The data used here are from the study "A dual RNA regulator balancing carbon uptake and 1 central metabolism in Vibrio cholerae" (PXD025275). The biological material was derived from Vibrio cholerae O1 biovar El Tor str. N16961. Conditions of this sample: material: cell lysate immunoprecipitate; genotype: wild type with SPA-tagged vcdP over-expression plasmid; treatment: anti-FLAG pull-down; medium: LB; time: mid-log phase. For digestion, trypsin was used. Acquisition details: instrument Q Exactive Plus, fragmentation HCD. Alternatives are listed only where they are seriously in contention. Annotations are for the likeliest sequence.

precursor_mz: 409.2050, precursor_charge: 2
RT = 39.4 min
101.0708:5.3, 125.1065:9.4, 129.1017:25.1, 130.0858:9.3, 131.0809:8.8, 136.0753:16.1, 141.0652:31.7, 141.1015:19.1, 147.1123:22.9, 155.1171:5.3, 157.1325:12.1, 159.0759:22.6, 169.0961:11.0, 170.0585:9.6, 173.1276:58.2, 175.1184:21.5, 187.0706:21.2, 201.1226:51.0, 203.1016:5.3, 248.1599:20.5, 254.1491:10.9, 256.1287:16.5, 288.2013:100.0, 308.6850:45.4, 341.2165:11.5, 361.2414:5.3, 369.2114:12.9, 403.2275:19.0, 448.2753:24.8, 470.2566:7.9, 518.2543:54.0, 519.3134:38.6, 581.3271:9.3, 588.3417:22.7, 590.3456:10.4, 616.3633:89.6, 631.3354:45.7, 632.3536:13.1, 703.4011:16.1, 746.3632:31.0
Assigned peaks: 175.1184 y1; 288.2013 y2; 403.2275 y3; 518.2543 y4; 631.3354 y5; 746.3632 y6; 187.0706 b2; 159.0759 a2
Proposed peptides:
#1 ADIDDLR (high, 99%)
Chemical formula: C33H56N10O14
Calculated mass: 816.3977 Da
Error: -2.8 ppm
Share of listed intensity explained: 32%
Backbone bonds with an ion: 6 of 6
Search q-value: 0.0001
Neutral mass: 816.395 Da